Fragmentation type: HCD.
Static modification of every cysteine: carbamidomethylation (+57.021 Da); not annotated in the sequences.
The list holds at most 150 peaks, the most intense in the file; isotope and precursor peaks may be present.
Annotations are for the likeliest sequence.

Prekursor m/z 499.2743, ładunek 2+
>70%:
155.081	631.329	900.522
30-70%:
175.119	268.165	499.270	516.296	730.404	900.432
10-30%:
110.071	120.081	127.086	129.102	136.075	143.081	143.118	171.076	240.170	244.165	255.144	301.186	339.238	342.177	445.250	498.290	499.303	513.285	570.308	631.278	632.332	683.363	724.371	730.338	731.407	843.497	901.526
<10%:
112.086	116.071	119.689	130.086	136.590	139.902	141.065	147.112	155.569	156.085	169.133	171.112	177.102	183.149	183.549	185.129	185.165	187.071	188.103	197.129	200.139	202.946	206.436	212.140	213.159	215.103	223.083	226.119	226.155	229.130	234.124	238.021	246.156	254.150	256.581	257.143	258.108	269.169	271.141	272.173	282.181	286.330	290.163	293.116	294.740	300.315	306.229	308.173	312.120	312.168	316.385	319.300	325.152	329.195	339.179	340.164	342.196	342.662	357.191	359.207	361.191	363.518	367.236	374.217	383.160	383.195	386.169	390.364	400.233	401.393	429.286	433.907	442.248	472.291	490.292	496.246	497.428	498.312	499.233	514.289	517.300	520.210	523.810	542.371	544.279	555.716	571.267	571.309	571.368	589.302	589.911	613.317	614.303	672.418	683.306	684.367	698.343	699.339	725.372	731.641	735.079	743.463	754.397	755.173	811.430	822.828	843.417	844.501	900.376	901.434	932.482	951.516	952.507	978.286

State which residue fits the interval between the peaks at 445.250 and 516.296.
The observed gap, 71.046, agrees with the residue mass of alanine (A), 71.037.

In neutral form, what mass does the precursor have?
Computed: 996.534 Da. Method: (m/z − 1.00728) × 2.

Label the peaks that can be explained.
imm(R-NH3) at 112.086; a2 at 127.086; b2 at 155.081; b2 13C at 156.085; y1 at 175.119; y2-NH3 at 229.130; a3 at 240.170; y2 at 246.156; DAA internal at 258.108; b3 at 268.165; b3 13C at 269.169; AAQ internal at 271.141; a4 at 339.238; AAQA internal at 342.177; y3-NH3 at 357.191; b4 at 367.236; y3 at 374.217; DAAQ internal at 386.169; y4 at 445.250; y5 at 516.296; y5 13C at 517.300; y6-H2O at 613.317

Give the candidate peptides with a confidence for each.
PGLVDAAQAR
Certainty: confident
Next best: none

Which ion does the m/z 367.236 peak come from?
The peak at m/z 367.236 is the ion b4, which here means the first 4 residues (PGLV), charge 1+.

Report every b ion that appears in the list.
b2, b3 and b4.